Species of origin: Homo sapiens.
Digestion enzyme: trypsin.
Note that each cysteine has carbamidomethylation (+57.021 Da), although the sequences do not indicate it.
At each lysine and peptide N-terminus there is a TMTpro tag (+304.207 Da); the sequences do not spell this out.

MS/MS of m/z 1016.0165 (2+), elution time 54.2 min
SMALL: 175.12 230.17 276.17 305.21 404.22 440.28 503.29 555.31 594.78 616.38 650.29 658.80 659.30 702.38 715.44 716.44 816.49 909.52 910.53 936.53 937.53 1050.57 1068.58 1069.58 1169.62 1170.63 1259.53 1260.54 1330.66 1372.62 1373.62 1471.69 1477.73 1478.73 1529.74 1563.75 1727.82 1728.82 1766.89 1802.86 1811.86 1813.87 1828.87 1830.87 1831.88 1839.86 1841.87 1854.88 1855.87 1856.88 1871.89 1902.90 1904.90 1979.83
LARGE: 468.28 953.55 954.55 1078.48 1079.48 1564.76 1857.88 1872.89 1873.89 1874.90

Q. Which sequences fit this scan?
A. YSFCTDHTVLVQTR - very strong, 99%

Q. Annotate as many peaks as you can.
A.
y1 175.12
y2 276.17
intact tag 305.21
y3 404.22
a1 440.28
b1 468.28
y4 503.29
b2 555.31
y5 616.38
b8 2+ 658.80
b8 2+ isotope 659.30
b3 702.38
y6 715.44
y7 816.49
y8 953.55
y8 isotope 954.55
y9-H2O 1050.57
y9 1068.58
b6 1078.48
b6 isotope 1079.48
y10 1169.62
y10 isotope 1170.63
y13 1563.75

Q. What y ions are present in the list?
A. y1, y2, y3, y4, y5, y6, y7, y8, y9, y10 and y13.

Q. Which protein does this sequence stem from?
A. Fibronectin (FN1, P02751), residues 398 to 411.

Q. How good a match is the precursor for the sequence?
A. Theory gives m/z 1016.0181; the error is then -1.6 ppm.